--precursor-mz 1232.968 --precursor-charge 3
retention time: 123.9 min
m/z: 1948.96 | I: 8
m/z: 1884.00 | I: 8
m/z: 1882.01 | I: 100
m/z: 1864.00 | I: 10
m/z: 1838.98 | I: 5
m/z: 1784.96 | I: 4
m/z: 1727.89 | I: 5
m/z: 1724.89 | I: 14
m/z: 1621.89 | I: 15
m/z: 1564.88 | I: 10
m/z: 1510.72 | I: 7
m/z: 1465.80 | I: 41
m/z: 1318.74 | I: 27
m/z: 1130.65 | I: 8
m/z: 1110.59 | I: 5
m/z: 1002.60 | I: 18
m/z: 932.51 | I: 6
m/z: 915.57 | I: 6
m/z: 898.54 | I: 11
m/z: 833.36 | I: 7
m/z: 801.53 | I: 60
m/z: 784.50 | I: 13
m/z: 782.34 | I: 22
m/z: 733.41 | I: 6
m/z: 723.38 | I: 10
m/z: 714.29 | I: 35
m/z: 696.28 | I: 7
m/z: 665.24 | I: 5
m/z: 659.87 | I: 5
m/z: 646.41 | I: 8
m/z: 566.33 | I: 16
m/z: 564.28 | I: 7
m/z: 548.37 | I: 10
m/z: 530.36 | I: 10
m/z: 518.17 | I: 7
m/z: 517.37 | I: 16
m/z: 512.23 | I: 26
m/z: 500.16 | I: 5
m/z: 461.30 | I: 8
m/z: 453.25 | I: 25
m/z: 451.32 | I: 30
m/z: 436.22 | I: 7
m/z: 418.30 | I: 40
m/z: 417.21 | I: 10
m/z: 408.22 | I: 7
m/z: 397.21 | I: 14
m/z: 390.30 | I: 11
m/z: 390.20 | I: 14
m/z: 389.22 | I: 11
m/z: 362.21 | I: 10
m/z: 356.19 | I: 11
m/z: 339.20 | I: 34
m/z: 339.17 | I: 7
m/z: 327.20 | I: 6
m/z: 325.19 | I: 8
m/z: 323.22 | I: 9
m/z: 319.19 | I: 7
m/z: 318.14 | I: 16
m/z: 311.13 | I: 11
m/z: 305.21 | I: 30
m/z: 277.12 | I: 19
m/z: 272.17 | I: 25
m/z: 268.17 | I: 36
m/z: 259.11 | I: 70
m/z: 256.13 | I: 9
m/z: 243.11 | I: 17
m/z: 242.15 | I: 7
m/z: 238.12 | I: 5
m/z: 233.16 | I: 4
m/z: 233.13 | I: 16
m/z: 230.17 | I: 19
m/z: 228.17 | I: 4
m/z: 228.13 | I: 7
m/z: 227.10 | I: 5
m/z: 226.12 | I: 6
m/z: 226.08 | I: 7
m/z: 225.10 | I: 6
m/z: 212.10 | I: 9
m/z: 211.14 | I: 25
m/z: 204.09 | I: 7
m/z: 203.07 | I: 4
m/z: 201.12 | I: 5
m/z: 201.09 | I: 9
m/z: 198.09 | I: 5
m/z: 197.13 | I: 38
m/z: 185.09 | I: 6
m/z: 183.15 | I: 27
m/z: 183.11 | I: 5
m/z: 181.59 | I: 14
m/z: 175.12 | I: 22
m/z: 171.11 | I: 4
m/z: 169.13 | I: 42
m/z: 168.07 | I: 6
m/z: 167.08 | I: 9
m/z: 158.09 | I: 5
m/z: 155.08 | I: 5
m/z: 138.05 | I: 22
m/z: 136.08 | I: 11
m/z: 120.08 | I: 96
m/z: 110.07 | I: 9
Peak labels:
- y1, 175.12
- y2, 272.17
- y4, 801.53
- y5, 915.57
- y6, 1002.60
- y7, 1130.65
- y9, 1318.74
- y9++, 659.87
- y10, 1465.80
- y10++, 733.41
- y11, 1564.88
- y12, 1621.89
- y13, 1784.96
- y14, 1882.01
- b2, 277.12
- b3, 390.20
- y1-NH3, 158.09
- y4-NH3, 784.50
- y5-NH3, 898.54
- y14-H2O, 1864.00
- y14-H2O++, 932.51
- y17-NH3++, 1110.59
- b2-H2O, 259.11
- a3, 362.21
- int(PVA), 268.17
- int(PYG), 318.14
- int(NLP), 325.19
- int(PIQ), 339.20
- int(IQN), 356.19
- int(PVAE), 397.21
- int(PYGV), 417.21
- int(PIQN), 453.25
- int(PVAED), 512.23
- int(PYGVF), 564.28
- int(PIQNL), 566.33
- imm. F, 120.08
- imm. Y, 136.08
- cleaved tag, 305.21
Candidate sequences:
  (+42.01)-SFIPVAEDSDFPIQNLPYGVFSTQSNPK(+304.21)PR, 0.90
Calculated mass: 3695.8796 Da
Matched intensity: 55%
From protein: Fumarylacetoacetase (Fah, P35505)

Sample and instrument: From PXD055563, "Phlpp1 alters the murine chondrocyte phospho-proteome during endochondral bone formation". The sample is from Mus musculus. Recorded for this sample: material: chondrocytes; extract: total protein (unenriched); fraction: 07. Proteins were proteolysed with trypsin. Which instrument? Orbitrap Fusion Lumos.